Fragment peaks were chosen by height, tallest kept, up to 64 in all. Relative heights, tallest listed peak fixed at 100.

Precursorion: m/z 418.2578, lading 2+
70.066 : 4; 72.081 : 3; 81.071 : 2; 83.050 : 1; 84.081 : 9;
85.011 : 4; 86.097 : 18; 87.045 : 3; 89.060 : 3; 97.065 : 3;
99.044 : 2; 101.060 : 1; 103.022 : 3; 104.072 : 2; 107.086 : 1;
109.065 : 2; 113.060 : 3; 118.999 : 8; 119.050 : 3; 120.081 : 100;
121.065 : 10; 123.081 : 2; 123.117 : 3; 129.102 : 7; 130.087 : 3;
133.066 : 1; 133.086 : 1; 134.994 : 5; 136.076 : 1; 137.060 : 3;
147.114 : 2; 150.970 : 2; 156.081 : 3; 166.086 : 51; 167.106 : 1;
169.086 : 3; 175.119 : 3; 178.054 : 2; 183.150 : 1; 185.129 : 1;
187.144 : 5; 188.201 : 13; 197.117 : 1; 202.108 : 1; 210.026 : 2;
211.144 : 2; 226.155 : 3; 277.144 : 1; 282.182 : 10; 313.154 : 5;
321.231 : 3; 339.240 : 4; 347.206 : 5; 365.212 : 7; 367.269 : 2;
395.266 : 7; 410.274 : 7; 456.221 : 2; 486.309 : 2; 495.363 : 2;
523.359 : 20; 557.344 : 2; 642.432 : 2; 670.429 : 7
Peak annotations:
m/z 166.086: y1
m/z 313.154: y2
m/z 226.155: b2
m/z 339.240: b3
m/z 410.274: b4
m/z 523.359: b5
m/z 670.429: b6
m/z 321.231: b3-H2O
m/z 495.363: a5
m/z 642.432: a6
m/z 183.150: int. PL-CO
m/z 185.129: int. LA
m/z 211.144: int. PL
m/z 282.182: int. PLA
m/z 395.266: int. PLAL
m/z 70.066: imm. P
m/z 84.081: imm. K-NH3
m/z 86.097: imm. L/I
m/z 120.081: imm. F
Rank 1: KPLALFF 0.90
Mods: none
Molecular formula: C44H66N8O8
Error: +0.8 ppm
Share of listed intensity explained: 65%
Bond coverage: 5 of 6
Protein's organism: Saccharomyces cerevisiae
Neutral mass: 834.501 Da
Cleavage: one end was not made by the enzyme

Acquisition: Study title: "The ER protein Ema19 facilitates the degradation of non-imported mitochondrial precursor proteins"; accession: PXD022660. The study's record names Chlamydomonas reinhardtii and Saccharomyces cerevisiae. Sample details: material: cell lysate; medium: full medium with 2% glucose; extract: GFP-Trap co-immunoprecipitation, on-bead tryptic digest. The enzyme used for digestion was trypsin. Spectra were acquired on Q Exactive HF. Where isotope peaks gave a fragment's charge, it was converted to its singly charged m/z.